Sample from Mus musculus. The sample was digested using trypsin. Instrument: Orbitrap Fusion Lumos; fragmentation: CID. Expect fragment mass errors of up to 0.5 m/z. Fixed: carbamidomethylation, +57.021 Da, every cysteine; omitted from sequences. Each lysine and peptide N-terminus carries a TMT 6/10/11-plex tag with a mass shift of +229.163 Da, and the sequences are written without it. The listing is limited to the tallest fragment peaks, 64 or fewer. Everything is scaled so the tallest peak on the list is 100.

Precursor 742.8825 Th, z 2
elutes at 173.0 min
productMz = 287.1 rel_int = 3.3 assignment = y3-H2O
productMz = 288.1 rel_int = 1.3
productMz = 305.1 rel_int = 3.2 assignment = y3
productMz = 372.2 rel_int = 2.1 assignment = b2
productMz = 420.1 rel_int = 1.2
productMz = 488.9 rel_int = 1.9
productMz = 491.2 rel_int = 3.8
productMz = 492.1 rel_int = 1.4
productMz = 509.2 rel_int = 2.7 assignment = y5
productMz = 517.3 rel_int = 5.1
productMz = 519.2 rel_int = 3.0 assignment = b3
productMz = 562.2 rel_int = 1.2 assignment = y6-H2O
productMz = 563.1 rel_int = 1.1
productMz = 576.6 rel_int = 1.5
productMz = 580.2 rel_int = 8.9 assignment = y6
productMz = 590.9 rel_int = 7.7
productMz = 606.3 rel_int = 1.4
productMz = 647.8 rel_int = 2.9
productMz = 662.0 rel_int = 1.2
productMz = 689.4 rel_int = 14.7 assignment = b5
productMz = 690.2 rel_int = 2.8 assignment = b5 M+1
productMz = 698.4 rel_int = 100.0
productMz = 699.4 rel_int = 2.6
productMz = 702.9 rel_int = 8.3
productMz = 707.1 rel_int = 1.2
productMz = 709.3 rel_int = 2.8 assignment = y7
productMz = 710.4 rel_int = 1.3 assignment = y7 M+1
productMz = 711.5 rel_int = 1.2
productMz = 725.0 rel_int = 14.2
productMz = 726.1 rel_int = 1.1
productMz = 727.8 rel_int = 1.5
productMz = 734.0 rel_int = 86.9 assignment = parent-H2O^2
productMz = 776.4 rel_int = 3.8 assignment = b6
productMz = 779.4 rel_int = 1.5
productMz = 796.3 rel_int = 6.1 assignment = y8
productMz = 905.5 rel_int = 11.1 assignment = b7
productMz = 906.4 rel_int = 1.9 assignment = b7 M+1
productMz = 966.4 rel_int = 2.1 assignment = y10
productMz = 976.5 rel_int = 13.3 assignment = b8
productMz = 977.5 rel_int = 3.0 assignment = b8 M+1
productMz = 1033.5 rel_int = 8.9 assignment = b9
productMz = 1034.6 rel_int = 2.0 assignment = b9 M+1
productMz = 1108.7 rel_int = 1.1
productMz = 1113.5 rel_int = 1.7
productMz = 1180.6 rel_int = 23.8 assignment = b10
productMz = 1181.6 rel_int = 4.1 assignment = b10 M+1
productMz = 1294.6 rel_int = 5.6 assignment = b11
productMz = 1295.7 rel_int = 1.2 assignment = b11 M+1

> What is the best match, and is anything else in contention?
AAFGLSEAGFNTA
Conf.: secure